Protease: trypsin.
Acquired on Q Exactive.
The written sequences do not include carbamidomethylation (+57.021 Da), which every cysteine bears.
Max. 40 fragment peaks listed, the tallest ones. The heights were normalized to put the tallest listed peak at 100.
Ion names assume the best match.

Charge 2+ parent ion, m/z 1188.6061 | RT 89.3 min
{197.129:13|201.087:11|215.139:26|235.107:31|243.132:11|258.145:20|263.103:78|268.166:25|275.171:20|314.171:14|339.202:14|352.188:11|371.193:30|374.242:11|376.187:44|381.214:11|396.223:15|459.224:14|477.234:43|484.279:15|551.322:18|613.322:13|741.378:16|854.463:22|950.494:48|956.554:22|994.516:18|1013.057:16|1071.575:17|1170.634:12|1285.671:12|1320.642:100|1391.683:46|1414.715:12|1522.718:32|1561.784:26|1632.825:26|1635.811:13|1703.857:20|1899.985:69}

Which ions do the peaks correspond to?
275.17	y2 +QK
374.24	y3 +V
956.55	y8
1071.58	y9 +D
1285.67	y11 +DV
1414.72	y12 +E
1561.78	y13 +F
1632.83	y14 +A
1703.86	y15 +A
1899.99	y17 +PV
950.49	y17++
263.10	b2 +DF
376.19	b3 +L
477.23	b4 +T
258.15	y2-NH3
459.22	b4-H2O
235.11	a2
197.13	internal-PV
215.14	internal-LT
268.17	internal-PVA
339.20	internal-PVAA

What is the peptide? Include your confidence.
DFLTPVAAFEDVDRPTEVVQK
Conf.: 0.99
Could also be: none in contention

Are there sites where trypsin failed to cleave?
The peptide contains none.